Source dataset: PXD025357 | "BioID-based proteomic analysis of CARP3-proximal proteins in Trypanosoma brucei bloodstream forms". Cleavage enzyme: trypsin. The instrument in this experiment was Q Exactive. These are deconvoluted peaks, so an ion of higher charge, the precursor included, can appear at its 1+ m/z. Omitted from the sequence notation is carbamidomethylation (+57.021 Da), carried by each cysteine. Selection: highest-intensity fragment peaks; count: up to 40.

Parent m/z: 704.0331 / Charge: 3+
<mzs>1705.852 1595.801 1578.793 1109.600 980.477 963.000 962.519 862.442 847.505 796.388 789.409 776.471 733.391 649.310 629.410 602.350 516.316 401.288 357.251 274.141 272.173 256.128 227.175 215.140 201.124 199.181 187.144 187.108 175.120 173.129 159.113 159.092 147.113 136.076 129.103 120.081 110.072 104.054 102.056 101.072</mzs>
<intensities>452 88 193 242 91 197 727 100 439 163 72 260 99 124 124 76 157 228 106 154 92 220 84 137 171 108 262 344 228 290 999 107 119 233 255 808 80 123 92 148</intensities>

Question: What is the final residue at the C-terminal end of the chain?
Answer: That is arginine (R).

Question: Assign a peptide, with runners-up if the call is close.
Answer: SVSIQQDDKFN[Deamidated]AFLDLLR
ID confidence: 0.99

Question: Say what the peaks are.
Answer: imm Q 101.072, imm F 120.081, a(2) 159.113, SI-CO internal 173.129, y(1) 175.120, b(2) 187.108, LL-CO internal 199.181, SI internal 201.124, LL internal 227.175, b(3)-H2O 256.128, b(3) 274.141, y(3) 401.288, y(4) 516.316, y(6) 776.471, y(13)-H2O++ 789.409, y(7) 847.505, y(14)++ 862.442, y(9) 1109.600, y(13)-NH3 1578.793, y(13) 1595.801, y(14)-H2O 1705.852